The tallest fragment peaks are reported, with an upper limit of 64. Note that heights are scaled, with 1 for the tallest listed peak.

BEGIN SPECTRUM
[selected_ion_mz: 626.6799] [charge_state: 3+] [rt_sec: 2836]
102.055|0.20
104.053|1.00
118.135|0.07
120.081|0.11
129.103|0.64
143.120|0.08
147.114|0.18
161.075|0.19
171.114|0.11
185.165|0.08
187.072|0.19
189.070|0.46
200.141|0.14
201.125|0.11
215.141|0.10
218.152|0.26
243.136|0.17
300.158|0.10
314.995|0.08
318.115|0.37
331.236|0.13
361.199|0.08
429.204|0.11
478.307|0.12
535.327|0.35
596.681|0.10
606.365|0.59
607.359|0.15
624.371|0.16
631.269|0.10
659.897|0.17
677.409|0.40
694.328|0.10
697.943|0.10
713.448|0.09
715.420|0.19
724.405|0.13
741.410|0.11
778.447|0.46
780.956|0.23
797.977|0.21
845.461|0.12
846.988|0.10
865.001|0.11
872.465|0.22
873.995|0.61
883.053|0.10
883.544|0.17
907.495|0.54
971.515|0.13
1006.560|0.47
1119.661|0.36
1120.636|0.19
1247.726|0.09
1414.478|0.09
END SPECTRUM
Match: MGELEAKLVETAAGFLAK (confident, 99%)
Formula: C84H140N20O26S
Calculated mass: 1876.9968 Da
Error: +11.2 ppm
Backbone bonds with an ion: 17 of 17
Protein match: Stage V sporulation protein T (DEACI_0532, A0A8S0W1U2)
Position in protein: 166-183
Ions assigned:
- Imm-M, 104.053
- y1-H2O, 129.103
- y17^2, 873.995
- y6, 606.365
- y9, 907.495
- y10, 1006.560
- y8, 778.447
- b2, 189.070
- y7, 677.409
- b3, 318.115
- y11, 1119.661
- y5, 535.327
- y2, 218.152
- y15^2, 780.956
- b8, 872.465
- Imm-E, 102.055
- y14-H2O^2, 715.420
- internal-GE, 187.072
- a2, 161.075
- y1, 147.114
- internal-EL, 243.136
- y13^2, 659.897
- y12^2, 624.371
- y2-H2O, 200.141
- y14^2, 724.405
- y3, 331.236
- b9, 971.515
- y4, 478.307
- y16^2, 845.461
- internal-GELE, 429.204
- y2-NH3, 201.125
- Imm-F, 120.081
- y17-H2O^2, 865.001
- internal-EL-CO, 215.141
- b6, 631.269
- internal-GEL, 300.158
- y12, 1247.726

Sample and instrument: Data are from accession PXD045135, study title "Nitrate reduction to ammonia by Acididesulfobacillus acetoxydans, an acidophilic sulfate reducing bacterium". Taxon: Acididesulfobacillus acetoxydans. The sample: strain: DSM 29876; material: cells; medium: anoxic basal medium with glycerol and yeast extract; time: mid-exponential phase; treatment: nitrate as electron acceptor (20 mM nitrate). Protease for the digest: trypsin. These are HCD spectra acquired on Orbitrap Exploris 480.